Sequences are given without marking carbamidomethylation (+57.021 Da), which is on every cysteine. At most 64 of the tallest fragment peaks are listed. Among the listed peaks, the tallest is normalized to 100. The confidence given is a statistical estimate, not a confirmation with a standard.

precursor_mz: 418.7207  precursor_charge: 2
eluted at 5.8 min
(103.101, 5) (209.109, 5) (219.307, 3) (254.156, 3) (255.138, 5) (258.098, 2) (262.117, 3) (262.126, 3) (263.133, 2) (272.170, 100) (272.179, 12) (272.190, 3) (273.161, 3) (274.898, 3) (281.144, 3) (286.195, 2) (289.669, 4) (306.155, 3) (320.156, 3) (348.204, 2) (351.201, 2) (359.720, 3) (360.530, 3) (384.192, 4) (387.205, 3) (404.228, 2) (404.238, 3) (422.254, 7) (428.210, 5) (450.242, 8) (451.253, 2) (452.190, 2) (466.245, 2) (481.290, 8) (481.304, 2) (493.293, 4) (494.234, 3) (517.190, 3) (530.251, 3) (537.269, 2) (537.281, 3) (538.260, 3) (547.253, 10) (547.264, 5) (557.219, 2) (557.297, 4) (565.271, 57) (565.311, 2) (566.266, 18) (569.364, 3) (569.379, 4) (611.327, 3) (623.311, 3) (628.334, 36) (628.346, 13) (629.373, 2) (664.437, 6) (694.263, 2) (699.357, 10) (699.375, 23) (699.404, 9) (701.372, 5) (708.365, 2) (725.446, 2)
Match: HAAGLDPR
Probability correct: 95%
Mods: none; Precursor error: -3.8 ppm; Share of listed intensity explained: 46%; Bond coverage: 5 of 7; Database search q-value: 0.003; Peptide ends: one end was not made by the enzyme
Ion assignments:
ion	m/z
b3-H2O	262.126
y2	272.170
y6-NH3++	306.155
y3	387.205
b5	450.242
b6-H2O	547.264
y5	557.297
b6	565.271
y6	628.346
y7	699.375

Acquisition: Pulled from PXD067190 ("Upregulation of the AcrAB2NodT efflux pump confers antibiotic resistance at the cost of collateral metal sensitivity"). Taxon: Caulobacter vibrioides. Proteolysis: trypsin. Note that the instrument was timsTOF Pro.